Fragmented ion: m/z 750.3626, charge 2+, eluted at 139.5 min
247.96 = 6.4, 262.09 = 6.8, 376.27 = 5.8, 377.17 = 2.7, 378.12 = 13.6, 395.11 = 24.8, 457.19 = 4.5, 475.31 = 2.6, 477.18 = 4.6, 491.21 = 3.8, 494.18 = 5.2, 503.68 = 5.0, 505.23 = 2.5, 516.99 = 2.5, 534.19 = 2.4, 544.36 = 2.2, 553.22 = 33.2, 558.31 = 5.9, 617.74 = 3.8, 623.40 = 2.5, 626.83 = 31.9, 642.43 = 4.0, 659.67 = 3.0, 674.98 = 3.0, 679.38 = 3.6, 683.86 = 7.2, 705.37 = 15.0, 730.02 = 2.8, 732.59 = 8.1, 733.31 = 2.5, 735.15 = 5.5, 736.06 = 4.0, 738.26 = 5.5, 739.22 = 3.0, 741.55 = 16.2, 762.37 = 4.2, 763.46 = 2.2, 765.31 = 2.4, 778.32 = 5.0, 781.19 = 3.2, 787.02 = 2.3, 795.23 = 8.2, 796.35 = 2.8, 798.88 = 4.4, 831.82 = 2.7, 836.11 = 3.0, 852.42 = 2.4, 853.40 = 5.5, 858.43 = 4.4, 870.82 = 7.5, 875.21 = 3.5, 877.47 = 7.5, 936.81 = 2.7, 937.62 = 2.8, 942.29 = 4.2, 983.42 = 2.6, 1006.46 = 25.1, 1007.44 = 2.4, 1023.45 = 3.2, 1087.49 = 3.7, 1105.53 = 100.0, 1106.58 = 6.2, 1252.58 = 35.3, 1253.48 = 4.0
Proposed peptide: [TMT6plex]-LNTFGDEVFND, 99%
Matched intensity: 61%
Bond coverage: 8 of 10
Protein: Laminin subunit gamma-1 (LAMC1, P11047)
Protein positions: 256-266
Measured neutral mass: 1498.711 Da
Cleavage: one end was not made by the enzyme
Order taken from the database: L1-N2, N10-D11
Fragment annotation: 247.96 = y(2), 395.11 = y(3), 494.18 = y(4), 738.26 = y(6), 795.23 = y(7), 942.29 = y(8), 457.19 = b(2), 558.31 = b(3), 705.37 = b(4), 762.37 = b(5), 877.47 = b(6), 1006.46 = b(7), 1105.53 = b(8), 1252.58 = b(9), 378.12 = y(3)-NH3, 477.18 = y(4)-NH3, 778.32 = y(7)-NH3, 1087.49 = b(8)-H2O, 741.55 = parent-H2O++, 739.22 = y(6) M+1, 763.46 = b(5) M+1, 796.35 = y(7) M+1, 1007.44 = b(7) M+1, 1106.58 = b(8) M+1, 1253.48 = b(9) M+1

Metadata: Sampled organism(s): Homo sapiens. Cleaved with trypsin. These are CID spectra acquired on Orbitrap Fusion. Fragment tolerance: 0.5 m/z.